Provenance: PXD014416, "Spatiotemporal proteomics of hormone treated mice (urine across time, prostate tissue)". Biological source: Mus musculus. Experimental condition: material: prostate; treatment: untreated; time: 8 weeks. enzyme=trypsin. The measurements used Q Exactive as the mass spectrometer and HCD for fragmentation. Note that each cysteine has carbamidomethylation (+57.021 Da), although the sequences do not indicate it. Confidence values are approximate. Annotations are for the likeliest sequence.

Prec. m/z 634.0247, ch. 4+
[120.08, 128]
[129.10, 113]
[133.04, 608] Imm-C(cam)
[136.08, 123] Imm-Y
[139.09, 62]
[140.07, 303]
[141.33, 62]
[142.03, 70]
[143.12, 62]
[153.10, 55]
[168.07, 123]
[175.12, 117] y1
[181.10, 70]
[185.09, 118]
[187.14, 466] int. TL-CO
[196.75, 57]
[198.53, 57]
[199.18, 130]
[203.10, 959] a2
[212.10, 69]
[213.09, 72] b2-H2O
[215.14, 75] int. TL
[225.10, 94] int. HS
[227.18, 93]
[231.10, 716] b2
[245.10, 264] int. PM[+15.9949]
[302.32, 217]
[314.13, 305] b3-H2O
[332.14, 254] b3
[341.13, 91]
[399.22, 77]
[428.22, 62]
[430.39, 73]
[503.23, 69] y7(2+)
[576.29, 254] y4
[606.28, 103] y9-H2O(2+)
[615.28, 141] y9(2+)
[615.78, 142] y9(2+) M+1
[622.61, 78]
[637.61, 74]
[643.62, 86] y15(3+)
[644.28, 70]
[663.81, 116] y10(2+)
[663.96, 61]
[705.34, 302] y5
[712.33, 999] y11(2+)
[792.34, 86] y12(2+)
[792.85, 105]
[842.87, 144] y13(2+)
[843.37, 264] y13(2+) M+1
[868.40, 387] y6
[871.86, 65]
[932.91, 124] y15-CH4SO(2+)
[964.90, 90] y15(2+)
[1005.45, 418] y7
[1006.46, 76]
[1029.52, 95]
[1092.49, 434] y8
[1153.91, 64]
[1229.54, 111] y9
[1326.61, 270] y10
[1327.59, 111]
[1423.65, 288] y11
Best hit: TETLCPM[+15.9949]TCPPHSHYELCQR 0.99
PTMs: oxidation on M7 | Formula: C104H161N31O35S4 | Mass error: +1.7 ppm | Share of listed intensity explained: 75% | Source protein: Mucin-2 (Fcgbpl1, E9PVG8) | Protein positions: 710-729 | Species: Mus musculus | Observed mass: 2532.070 Da | Residues whose order the peaks leave open: T1-E2, L4-C5, P6-M7, L17-Q19